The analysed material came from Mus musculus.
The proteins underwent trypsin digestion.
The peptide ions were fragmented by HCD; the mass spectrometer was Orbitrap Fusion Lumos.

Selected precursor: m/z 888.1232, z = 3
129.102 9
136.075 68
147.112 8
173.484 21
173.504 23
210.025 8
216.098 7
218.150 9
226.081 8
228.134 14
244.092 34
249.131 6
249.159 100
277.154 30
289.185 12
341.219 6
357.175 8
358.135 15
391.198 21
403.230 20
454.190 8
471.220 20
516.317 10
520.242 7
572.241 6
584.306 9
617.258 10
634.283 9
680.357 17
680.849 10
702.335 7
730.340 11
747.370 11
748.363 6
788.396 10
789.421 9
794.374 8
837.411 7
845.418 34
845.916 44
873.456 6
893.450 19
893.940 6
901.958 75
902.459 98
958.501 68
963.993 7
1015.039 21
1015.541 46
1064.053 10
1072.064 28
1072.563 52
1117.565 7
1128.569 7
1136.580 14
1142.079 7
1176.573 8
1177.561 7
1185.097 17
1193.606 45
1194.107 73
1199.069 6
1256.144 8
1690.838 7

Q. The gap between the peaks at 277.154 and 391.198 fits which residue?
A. Observed difference: 114.044. Matching residue: asparagine (N). Residue mass: 114.043.

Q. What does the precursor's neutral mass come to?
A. The expression (m/z − 1.00728) × 3 evaluates to 2661.348 Da.

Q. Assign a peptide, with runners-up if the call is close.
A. YINENLIINTDELGRDC(+57.02)LINAAK, probability 99%

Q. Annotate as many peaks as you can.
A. y1 (147.112) | y2 (218.150) | y3 (289.185) | y4 (403.230) | y5 (516.317) | y7 (789.421) | y10 (1117.565) | y12++ (680.357) | y14++ (788.396) | y15++ (845.418) | y16++ (901.958) | y17++ (958.501) | y18++ (1015.039) | y19++ (1072.064) | y20++ (1136.580) | y21++ (1193.606) | b2 (277.154) | b3 (391.198) | b4 (520.242) | b5 (634.283) | b6 (747.370) | y1-H2O (129.102) | y16-NH3++ (893.450) | y21-NH3++ (1185.097) | b5-NH3 (617.258) | b6-NH3 (730.340) | a2 (249.159) | NT internal (216.098) | NE-H2O internal (226.081) | IN internal (228.134) | NE internal (244.092) | NLI internal (341.219) | INE internal (357.175) | NEN internal (358.135) | INEN internal (471.220) | immonium Y (136.075) | y15++ isotope (845.916) | y16++ isotope (902.459) | y18++ isotope (1015.541) | y19++ isotope (1072.563) | y21++ isotope (1194.107)

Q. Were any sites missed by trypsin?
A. Uncut after R15; total 1.

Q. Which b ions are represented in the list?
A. b2, b3, b4, b5 and b6.

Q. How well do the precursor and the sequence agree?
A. The deviation from the calculated m/z of 888.1217 is +1.7 ppm.